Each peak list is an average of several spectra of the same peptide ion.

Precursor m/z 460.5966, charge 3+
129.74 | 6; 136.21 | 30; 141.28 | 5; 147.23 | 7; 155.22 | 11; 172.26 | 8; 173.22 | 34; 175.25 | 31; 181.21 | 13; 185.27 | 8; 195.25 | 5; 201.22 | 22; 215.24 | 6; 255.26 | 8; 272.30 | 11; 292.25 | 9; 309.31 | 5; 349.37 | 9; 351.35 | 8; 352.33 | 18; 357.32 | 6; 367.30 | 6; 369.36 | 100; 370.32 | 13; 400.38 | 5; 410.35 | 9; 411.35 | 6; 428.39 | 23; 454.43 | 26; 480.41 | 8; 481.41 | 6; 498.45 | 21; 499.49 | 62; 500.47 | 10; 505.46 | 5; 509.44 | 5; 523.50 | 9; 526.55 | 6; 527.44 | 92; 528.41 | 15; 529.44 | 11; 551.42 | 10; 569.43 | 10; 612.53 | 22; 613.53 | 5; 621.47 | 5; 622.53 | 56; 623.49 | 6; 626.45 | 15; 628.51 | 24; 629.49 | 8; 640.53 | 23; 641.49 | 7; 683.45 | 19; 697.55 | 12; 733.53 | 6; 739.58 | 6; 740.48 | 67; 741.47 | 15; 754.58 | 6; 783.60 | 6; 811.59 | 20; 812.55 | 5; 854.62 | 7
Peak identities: y1 +R = 175.25, y2 +P = 272.30, y3 +P = 369.36, y3++ = 185.27, y4 +E = 498.45, y5 +A = 569.43, y6 +G = 626.45, y7 +G = 683.45, y8 +G = 740.48, b4 = 428.39, b5 +V = 527.44, b6 +L = 640.53, b7 +G = 697.55, b7++ = 349.37, b8 +G = 754.58, b9 +G = 811.59, y2-NH3 = 255.26, y3-H2O = 351.35, y3-NH3 = 352.33, y4-H2O = 480.41, y5-H2O = 551.42, b4-H2O = 410.35, b5-H2O = 509.44, b6-H2O = 622.53, a4 = 400.38, y13++ or a6 = 612.53, y3 13C = 370.32, b5 13C = 528.41, b6 13C = 641.49, y8 13C = 741.47, b9 13C = 812.55
Ranking:
- RLASVLGGGAEPPR [0.99]
Mods: none
Monoisotopic mass: 1378.7681 Da
Backbone bonds with an ion: 10 of 13

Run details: The sample derives from Zea mays. Peptides were fragmented with HCD. MS2 resolution: low (0.5 m/z tolerance).